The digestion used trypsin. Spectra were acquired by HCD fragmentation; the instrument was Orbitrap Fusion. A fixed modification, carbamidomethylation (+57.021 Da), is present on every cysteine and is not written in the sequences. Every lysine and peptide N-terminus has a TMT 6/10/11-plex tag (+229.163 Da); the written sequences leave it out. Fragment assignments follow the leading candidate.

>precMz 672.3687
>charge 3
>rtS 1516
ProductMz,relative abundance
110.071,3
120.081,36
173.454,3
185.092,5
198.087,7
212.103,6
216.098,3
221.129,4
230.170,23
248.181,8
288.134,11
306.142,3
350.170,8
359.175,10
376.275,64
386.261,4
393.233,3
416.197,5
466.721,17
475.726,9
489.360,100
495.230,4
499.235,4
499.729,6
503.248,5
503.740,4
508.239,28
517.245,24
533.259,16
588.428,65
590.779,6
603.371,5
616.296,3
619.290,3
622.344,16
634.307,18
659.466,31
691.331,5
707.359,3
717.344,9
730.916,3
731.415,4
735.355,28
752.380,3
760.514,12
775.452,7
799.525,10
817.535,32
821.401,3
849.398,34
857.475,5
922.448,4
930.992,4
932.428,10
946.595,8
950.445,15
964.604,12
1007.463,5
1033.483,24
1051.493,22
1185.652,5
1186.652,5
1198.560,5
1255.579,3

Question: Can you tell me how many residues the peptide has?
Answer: The peptide is 15 residues long.

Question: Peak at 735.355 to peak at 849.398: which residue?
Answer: A difference of 114.043 is observed; it matches asparagine (N), residue mass 114.043.

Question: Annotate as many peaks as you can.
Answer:
y_2	489.360
y_3	588.428
y_1	376.275
imm F	120.081
b_6	849.398
y_6	817.535
y_4	659.466
b_5	735.355
b_8-H2O	1033.483
tag ion	230.170
b_8	1051.493
b_4	634.307
b_3	533.259
b_7	950.445
y_7	964.604
y_5	760.514
y_6-H2O	799.525
b_7-H2O	932.428
b_5-H2O	717.344
internal TTF	350.170
y_7-H2O	946.595
internal TN-H2O	198.087
b_9	1198.560
a_7	922.448
b_10	1255.579
a_5	707.359
b_4-H2O	616.296
internal TN	216.098
a_6	821.401

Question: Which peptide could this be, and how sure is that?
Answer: GMDTTNTTFGTAVIK
Confidence: 99%

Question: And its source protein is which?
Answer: EF-hand domain-containing family member B (EFHB, Q8N7U6), residues 378 to 392.

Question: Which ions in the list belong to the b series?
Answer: b3, b4, b5, b6, b7, b8, b9 and b10.